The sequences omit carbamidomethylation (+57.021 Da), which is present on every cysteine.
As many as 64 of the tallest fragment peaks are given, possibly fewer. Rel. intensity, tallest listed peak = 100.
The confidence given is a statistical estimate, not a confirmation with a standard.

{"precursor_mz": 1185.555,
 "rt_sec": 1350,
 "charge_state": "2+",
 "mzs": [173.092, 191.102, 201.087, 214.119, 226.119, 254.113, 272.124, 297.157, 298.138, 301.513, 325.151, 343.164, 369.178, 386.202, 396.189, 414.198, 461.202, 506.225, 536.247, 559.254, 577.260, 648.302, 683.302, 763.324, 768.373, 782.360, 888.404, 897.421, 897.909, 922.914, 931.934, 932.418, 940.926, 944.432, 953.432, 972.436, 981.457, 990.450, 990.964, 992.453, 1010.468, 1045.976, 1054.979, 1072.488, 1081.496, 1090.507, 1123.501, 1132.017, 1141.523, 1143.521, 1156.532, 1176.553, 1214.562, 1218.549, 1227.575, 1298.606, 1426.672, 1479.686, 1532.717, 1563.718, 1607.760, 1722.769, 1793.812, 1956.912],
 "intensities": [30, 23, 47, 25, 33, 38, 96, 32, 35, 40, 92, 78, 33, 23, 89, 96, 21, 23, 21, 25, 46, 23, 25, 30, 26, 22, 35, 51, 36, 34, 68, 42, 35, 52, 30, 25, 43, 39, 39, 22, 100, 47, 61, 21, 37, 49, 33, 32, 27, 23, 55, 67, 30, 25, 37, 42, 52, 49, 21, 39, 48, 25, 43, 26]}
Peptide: EAAAAYADKHQAAQHTESVEATA
Est. probability: 99%
Modified residues: none
Calculated monoisotopic mass: 2369.0884 Da
Backbone bonds with an ion: 18 of 22
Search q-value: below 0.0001
Order not fixed by the main ion series: E1-A2, H10-Q11, T16-E17, T22-A23
Fragment ions: y2 = 191.102 | y9 = 944.432 | y10 = 1072.488 | y11 = 1143.521 | y12 = 1214.562 | y14 = 1479.686 | y15 = 1607.760 | y18 = 1956.912 | b2 = 201.087 | b3 = 272.124 | b4 = 343.164 | b5 = 414.198 | b6 = 577.260 | b7 = 648.302 | b8 = 763.324 | b11 = 1156.532 | b12 = 1227.575 | b13 = 1298.606 | b14 = 1426.672 | b15 = 1563.718 | b15++ = 782.360 | b17 = 1793.812 | b17++ = 897.421 | b18++ = 940.926 | b19++ = 990.450 | b20++ = 1054.979 | b21++ = 1090.507 | b3-H2O = 254.113 | b4-H2O = 325.151 | b5-H2O = 396.189 | b6-H2O = 559.254 | b10-H2O = 1010.468 | b17-H2O++ = 888.404 | b18-H2O++ = 931.934 | b18-NH3++ = 932.418 | b19-H2O++ = 981.457 | b20-H2O++ = 1045.976 | b21-H2O++ = 1081.496 | b22-H2O++ = 1132.017 | a2 = 173.092 | a5 = 386.202 | parent-H2O++ = 1176.553 | internal AAA = 214.119

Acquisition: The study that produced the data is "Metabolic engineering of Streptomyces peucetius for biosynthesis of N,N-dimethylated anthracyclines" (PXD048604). The sample comes from Streptomyces peucetius subsp. caesius. Proteolytic enzyme: trypsin. Fragmentation: HCD; instrument: Q Exactive HF.